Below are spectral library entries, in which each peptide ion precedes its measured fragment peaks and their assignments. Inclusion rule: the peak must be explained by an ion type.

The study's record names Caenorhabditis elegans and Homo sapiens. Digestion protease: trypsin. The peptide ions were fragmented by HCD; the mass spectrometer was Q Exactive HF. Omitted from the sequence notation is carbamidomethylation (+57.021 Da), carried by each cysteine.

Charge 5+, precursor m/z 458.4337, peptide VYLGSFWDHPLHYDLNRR
> 158.09 9 y1-NH3
> 159.09 42 Imm-W
> 171.11 12 int. LG
> 175.12 50 y1
> 183.15 13 int. PL-CO
> 211.14 5 int. PL
> 225.10 5 int. DH-CO
> 235.12 8 int. HP
> 235.14 49 a2
> 249.16 25 int. YL-CO
> 251.15 5 int. LH
> 253.09 17 int. DH
> 258.14 4 int. LGS
> 263.14 14 b2
> 277.15 4 int. YL
> 279.68 23 y4++
> 301.13 4 int. HY
> 348.20 4 int. HPL
> 395.22 6 y9+++
> 418.72 8 y6++
> 439.17 6 int. WDH
> 440.90 11 y10+++
> 478.74 4 y7-NH3++
> 479.24 6 y11+++
> 487.25 16 y7++
> 535.28 6 y8-NH3++
> 541.27 8 y12+++
> 543.79 11 y8++
> 558.35 10 y4
> 583.31 4 y9-H2O++
> 583.81 6 y9-NH3++
> 590.29 9 y13+++
> 592.32 100 y9++
> 626.30 6 int. PLHYD
> 638.31 7 y15+++
> 651.85 9 y10-H2O++
> 652.34 8 y10-NH3++
> 660.85 63 y10++
> 709.85 5 y11-NH3++
> 718.36 30 y11++
> 802.89 5 y12-NH3++
> 811.41 19 y12++
> 819.42 6 y6-NH3
> 884.93 4 y13++
Chance of being right: 0.99

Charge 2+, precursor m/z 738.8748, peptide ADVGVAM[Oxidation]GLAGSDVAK
> 129.10 100 y1-H2O
> 130.09 46 y1-NH3
> 147.11 100 y1
> 159.08 14 a2
> 187.07 27 b2
> 200.14 22 y2-H2O
> 201.12 25 y2-NH3
> 216.10 28 int. AGS
> 218.15 27 y2
> 228.13 42 int. GVA
> 256.17 19 int. VGV
> 258.14 44 a3
> 272.12 19 int. DVG
> 286.14 20 b3
> 315.17 18 a4
> 317.22 14 y3
> 325.15 16 b4-H2O
> 343.16 89 b4
> 375.17 42 int. GVAM[Oxidation]
> 414.23 22 y4-H2O
> 424.22 33 b5-H2O
> 442.23 23 b5
> 576.30 32 y6
> 647.34 41 y7
> 817.45 59 y9
> 964.48 23 y10
> 971.52 45 y11-CH4SO
> 1035.51 38 y11
Chance of being right: 0.99

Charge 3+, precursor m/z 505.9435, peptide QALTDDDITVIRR
> 112.09 13 Imm-R-NH3
> 158.09 9 y1-NH3
> 172.11 22 a2
> 175.12 92 y1
> 182.09 49 b2-H2O
> 183.08 16 b2-NH3
> 200.10 15 b2
> 313.19 10 b3
> 322.71 14 y5++
> 346.09 8 int. DDD
> 379.26 100 y6++
> 427.28 16 y3-NH3
> 436.77 52 y7++
> 447.14 10 int. TDDD
> 494.28 76 y8++
> 499.94 58 prec-H2O+++
> 526.35 10 y4-NH3
> 551.80 60 y9++
> 602.32 100 y10++
> 627.39 26 y5-NH3
> 644.42 12 y5
> 658.86 52 y11++
> 694.38 17 y12++
> 741.30 20 b7-H2O
Chance of being right: 0.99

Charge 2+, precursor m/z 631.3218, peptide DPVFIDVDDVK
> 120.08 58 Imm-F
> 129.10 41 y1-H2O
> 130.09 17 y1-NH3
> 147.11 55 y1
> 185.09 66 a2
> 213.09 100 b2
> 228.17 6 y2-H2O
> 246.18 49 y2
> 284.16 8 a3
> 294.15 15 b3-H2O
> 312.16 73 b3
> 330.13 17 int. DVD
> 361.21 19 y3
> 376.19 27 int. FID
> 443.21 7 int. IDVD
> 445.15 19 int. DVDD
> 459.22 19 b4
> 475.26 6 int. VFID
> 476.24 19 y4
> 575.31 27 y5
> 690.33 36 y6
> 803.42 39 y7
> 950.49 63 y8
> 1049.55 12 y9
Chance of being right: 0.99